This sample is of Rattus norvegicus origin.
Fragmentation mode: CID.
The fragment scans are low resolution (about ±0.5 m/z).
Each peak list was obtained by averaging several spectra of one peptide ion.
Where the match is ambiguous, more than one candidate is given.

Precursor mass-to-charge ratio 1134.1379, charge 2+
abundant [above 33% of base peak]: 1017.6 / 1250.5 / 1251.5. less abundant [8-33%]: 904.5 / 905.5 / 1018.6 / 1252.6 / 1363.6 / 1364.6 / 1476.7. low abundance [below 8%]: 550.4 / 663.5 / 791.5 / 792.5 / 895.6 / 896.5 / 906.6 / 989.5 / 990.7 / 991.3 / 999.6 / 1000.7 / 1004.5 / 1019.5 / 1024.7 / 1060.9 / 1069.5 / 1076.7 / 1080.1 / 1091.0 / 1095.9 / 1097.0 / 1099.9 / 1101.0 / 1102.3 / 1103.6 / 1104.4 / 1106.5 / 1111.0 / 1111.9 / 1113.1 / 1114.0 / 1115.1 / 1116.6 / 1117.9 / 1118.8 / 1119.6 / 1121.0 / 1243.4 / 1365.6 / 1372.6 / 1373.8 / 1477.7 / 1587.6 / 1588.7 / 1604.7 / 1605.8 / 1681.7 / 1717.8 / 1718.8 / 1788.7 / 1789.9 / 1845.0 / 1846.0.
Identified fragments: 550.4 = b5; 663.5 = b6; 791.5 = b7; 792.5 = b7 iso1; 895.6 = y7; 896.5 = y7 iso1; 904.5 = b8; 905.5 = b8 iso1; 999.6 = b9-H2O; 1017.6 = b9; 1018.6 = b9 iso1; 1024.7 = y8; 1250.5 = y10; 1251.5 = y10 iso1; 1363.6 = y11; 1364.6 = y11 iso1; 1372.6 = b12; 1476.7 = y12; 1477.7 = y12 iso1; 1845.0 = b16; 1846.0 = b16 iso1
Peptide: HLDIAIQLLPEEPVLYYLK
Probability correct: 0.99
Mods: none | Formula: C109H171N23O29 | Bonds covered: 8 of 18 | Protein match: Regulator of microtubule dynamics protein 2 (Rmdn2, Q498D5) | Residues: 293-311 | Species: Rattus norvegicus | Residues whose order the peaks leave open: H1-A5, P10-E11, P13-Y16, Y17-K19